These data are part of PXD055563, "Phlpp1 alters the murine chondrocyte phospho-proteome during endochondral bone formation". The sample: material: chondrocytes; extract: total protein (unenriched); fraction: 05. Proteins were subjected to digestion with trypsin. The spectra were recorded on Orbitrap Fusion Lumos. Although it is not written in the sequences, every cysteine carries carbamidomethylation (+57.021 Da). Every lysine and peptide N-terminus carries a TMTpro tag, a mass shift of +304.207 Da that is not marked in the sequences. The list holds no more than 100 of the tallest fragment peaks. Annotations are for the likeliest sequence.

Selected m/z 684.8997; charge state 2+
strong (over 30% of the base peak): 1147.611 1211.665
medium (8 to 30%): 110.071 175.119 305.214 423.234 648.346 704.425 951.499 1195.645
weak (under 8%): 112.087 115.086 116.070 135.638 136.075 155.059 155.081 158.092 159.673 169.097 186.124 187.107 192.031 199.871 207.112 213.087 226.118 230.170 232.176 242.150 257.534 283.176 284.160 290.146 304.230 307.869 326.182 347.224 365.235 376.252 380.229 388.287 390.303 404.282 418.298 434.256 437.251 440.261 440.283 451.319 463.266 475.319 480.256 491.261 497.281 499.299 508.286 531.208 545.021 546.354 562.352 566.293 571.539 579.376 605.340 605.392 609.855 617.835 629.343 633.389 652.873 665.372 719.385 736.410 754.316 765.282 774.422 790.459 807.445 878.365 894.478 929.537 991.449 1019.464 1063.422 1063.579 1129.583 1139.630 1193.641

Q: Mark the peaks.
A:
112.087  imm(R-NH3)
158.092  y1-NH3
175.119  y1
226.118  int PAG
305.214  tag ion
326.182  y3-NH3
390.303  a1
418.298  b1
423.234  y4-NH3
440.261  y4
475.319  b2
480.256  y5-NH3
491.261  int PAGPPA
497.281  y5
562.352  b3
605.392  a4
633.389  b4
648.346  y7-NH3
665.372  y7
704.425  b5
719.385  y8-NH3
736.410  y8
807.445  y9
894.478  y10
929.537  b8
951.499  y11

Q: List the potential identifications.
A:
1. LGSAAPAGPPAR, probability 99%
Probably co-isolated: ECCHGDLLECADDR (3+, m/z 685.29): y2 290.146, b3 754.316, y6 765.282, y7 878.365, y8 991.449, b6 1063.422